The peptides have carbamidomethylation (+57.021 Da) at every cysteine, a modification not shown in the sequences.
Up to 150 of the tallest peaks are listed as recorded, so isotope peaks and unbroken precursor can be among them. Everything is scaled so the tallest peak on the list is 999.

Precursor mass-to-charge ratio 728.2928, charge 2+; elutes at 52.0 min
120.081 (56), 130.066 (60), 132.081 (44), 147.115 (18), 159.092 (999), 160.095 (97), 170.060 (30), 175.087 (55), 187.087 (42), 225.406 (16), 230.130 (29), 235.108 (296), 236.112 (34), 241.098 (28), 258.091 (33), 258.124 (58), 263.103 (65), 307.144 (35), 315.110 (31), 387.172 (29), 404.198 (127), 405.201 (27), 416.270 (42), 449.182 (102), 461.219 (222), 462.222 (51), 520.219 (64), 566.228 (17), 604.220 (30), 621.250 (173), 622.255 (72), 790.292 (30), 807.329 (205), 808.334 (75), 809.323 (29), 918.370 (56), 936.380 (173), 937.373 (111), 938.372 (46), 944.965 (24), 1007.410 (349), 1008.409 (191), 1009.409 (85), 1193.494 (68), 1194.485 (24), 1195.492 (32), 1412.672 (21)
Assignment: DFWAEWCGPCK
ID confidence: near certain, 99%
Chemical formula: C66H86N16O18S2; Theoretical neutral mass: 1454.5747 Da; Precursor error: -2.5 ppm; Explained intensity: 86%; Cleavages seen: 9 of 10; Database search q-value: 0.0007; Neutral mass: 1454.571 Da; Stretches of unproven order: D1-F2
Assigned peaks: y1 (147.12) | y2 (307.14) | y3 (404.20) | y4 (461.22) | y5 (621.25) | y6 (807.33) | y7 (936.38) | y8 (1007.41) | y9 (1193.49) | b2 (263.10) | b3 (449.18) | b4 (520.22) | y3-NH3 (387.17) | y5-NH3 (604.22) | y7-H2O (918.37) | a2 (235.11) | int. WA-CO (230.13) | int. PC (258.09) | int. WA (258.12) | int. CGP (315.11) | immonium F (120.08) | immonium W (159.09) | immonium W iso1 (160.10) | a2 iso1 (236.11) | y3 iso1 (405.20) | y4 iso1 (462.22) | y5 iso1 (622.26) | y6 iso1 (808.33) | y8 iso1 (1008.41) | y8 iso2 (1009.41)

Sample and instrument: Species listed for the study: Escherichia coli and Saccharomyces cerevisiae. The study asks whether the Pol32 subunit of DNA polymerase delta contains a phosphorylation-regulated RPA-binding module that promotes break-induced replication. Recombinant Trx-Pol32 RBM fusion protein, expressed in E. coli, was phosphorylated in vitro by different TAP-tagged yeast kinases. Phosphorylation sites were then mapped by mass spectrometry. Recorded for this sample: material: recombinant Trx-Pol32 RBM (aa 248-264) fusion protein expressed in E. coli; treatment: in vitro kinase reaction with TAP-tagged Cka2. Digestion was done with trypsin. Spectra from Orbitrap Exploris 480, fragmentation method HCD.